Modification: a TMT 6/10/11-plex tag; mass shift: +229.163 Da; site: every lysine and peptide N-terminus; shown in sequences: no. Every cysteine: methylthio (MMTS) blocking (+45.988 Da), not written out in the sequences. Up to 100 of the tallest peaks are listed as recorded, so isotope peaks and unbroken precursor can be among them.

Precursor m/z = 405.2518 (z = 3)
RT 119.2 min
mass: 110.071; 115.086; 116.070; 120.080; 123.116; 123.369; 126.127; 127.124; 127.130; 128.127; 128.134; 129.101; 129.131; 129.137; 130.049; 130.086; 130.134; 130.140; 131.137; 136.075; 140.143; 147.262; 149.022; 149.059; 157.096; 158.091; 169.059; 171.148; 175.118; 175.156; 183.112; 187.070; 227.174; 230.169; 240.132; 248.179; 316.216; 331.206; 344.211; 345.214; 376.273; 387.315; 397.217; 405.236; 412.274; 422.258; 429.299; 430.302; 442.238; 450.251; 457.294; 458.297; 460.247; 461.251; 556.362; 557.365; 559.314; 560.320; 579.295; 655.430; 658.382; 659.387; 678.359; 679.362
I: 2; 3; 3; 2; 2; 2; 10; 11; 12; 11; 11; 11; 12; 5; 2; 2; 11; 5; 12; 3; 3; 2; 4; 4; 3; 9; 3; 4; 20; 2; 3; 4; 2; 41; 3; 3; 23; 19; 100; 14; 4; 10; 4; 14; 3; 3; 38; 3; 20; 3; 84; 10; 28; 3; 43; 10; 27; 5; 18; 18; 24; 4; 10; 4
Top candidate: NIVVVEGVR
Reliability: 99%
Precursor mass error: -4.7 ppm
Measured neutral mass: 1212.734 Da
Peak assignments:
  344.211 b1+
  457.294 b2+
  556.362 b3+
  230.169 intact tag
  429.299 a2+
  460.247 y4+
  559.314 y5+
  658.382 y6+
  316.216 a1+
  442.238 y4-H2O+
  175.118 y1+
  331.206 y3+
  655.430 b4+
  345.214 b1+ M+1
  129.131 tag reporter
  131.137 tag reporter
  127.130 tag reporter
  128.127 tag reporter
  128.134 tag reporter
  129.101 GV-CO internal
  130.134 tag reporter
  127.124 tag reporter
  458.297 b2+ M+1
  126.127 tag reporter
  557.365 b3+ M+1
  158.091 y1-NH3+
  560.320 y5+ M+1
  130.140 tag reporter
  129.137 tag reporter
  187.070 EG internal
  659.387 y6+ M+1
  430.302 a2+ M+1
  157.096 GV internal
  461.251 y4+ M+1
  169.059 EG-H2O internal

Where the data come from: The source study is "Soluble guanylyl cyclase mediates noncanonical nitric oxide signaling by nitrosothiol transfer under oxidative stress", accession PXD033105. The study covers Mus musculus and Rattus norvegicus. The digesting enzyme was trypsin. Acquisition was done on Q Exactive HF.